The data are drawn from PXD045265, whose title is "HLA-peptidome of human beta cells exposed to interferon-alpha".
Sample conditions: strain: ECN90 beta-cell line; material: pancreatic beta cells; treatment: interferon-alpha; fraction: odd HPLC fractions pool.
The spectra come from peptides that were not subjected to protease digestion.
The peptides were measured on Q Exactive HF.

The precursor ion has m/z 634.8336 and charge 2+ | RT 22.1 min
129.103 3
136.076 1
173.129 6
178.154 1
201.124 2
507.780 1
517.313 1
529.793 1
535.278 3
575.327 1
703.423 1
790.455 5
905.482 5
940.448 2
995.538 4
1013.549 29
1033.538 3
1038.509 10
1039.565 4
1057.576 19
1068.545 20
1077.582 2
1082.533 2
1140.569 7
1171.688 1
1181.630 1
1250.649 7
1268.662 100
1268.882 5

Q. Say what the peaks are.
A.
mz,ion
575.327,y5
703.423,y6
790.455,y7
905.482,y8
1068.545,y9
1181.630,y10
201.124,b2
129.103,y1-H2O
173.129,a2
1268.662,p
136.076,imm Y

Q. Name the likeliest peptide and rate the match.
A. SIYDSKRQSGK
Est. probability: 0.99

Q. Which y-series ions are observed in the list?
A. y5, y6, y7, y8, y9 and y10.

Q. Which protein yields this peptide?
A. Double-stranded RNA-specific adenosine deaminase (ADAR, P55265), residues 1110 to 1120.

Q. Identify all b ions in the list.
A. b2.